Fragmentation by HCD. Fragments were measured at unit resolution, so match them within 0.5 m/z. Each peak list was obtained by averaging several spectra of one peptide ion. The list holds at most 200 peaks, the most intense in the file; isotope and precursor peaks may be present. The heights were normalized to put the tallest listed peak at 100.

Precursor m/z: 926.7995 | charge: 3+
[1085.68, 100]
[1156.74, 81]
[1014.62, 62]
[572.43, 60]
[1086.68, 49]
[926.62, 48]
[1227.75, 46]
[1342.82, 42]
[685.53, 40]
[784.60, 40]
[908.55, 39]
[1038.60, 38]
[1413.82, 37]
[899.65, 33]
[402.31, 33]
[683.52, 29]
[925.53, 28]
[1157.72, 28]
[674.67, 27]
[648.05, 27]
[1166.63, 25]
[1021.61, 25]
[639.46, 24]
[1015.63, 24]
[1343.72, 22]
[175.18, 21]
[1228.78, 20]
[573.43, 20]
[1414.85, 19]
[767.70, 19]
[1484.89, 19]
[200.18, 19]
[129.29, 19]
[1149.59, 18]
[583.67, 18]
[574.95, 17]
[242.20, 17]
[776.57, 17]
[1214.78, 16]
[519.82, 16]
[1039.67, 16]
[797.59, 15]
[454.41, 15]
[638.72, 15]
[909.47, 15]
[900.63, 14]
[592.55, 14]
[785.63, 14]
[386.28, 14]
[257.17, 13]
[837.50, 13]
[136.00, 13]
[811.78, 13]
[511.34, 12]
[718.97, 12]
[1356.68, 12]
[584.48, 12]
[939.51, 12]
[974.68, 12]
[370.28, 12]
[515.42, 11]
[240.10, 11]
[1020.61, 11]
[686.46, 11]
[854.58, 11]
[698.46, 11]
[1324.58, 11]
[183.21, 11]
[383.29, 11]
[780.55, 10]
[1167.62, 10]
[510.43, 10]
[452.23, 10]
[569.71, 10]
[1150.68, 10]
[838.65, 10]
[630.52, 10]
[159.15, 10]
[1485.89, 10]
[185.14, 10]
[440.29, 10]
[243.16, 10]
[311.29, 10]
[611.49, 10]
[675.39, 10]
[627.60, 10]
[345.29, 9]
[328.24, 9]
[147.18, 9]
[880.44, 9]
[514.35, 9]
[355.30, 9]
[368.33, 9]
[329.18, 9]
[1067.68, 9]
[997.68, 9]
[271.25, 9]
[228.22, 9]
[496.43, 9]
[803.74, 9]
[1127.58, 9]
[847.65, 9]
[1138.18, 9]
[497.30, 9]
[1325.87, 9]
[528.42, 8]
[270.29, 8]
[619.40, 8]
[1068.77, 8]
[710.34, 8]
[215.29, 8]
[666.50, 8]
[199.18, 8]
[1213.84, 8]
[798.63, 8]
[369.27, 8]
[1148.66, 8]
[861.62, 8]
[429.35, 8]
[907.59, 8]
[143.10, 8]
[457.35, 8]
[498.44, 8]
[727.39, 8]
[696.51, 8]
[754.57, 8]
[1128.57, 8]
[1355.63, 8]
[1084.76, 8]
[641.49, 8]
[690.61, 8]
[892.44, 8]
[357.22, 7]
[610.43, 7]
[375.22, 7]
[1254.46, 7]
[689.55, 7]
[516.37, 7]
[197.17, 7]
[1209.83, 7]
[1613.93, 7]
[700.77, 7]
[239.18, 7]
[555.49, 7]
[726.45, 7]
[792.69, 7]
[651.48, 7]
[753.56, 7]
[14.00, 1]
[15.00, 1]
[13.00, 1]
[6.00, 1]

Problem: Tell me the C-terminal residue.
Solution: Arginine, R.

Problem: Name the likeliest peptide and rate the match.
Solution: QVM[+15.9949]VHDAGALQQAADAAADDVLGLGGLR
Estimated confidence: 99%

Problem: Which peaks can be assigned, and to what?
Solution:
y11	1085.68
y12	1156.74
y10	1014.62
y6	572.43
y11 isotope	1086.68
y13	1227.75
y14	1342.82
y7	685.53
y8	784.60
b9-NH3	908.55
b10	1038.60
y15	1413.82
y9	899.65
y4	402.31
b13++	683.52
y12 isotope	1157.72
b12++	648.05
b11	1166.63
b10-NH3	1021.61
y10 isotope	1015.63
y14 isotope	1343.72
y1	175.18
y13 isotope	1228.78
y6 isotope	573.43
y15 isotope	1414.85
y16	1484.89
a2	200.18
b11-NH3	1149.59
b15++	776.57
b10++	519.82
b10 isotope	1039.67
b9-NH3 isotope	909.47
y9 isotope	900.63
y8 isotope	785.63
b14++	718.97
y5	515.42
b10-H2O	1020.61
y7 isotope	686.46
b8	854.58
b11 isotope	1167.62
b11-NH3 isotope	1150.68
y16 isotope	1485.89
b5	611.49
y3	345.29
y3-NH3	328.24
y11-H2O	1067.68
y2-NH3	271.25
b2	228.22
b17++	847.65
y27++	1325.87
y2-H2O	270.29
b11-H2O	1148.66
b9-H2O	907.59
b4-NH3	457.35
y23++	1084.76
b3-H2O	357.22
b3	375.22
y13-H2O	1209.83
y6-NH3	555.49
b6	726.45

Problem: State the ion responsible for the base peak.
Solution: The ion observed at m/z 1085.68 is y11. It represents the last 11 residues (ADDVLGLGGLR), charge 1+.

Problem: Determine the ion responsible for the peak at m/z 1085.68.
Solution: At m/z 1085.68: y11, corresponding to the last 11 residues (ADDVLGLGGLR), charge 1+.

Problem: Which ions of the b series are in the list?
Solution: b2, b3, b5, b6, b8, b10, b11, b12, b13, b14, b15 and b17.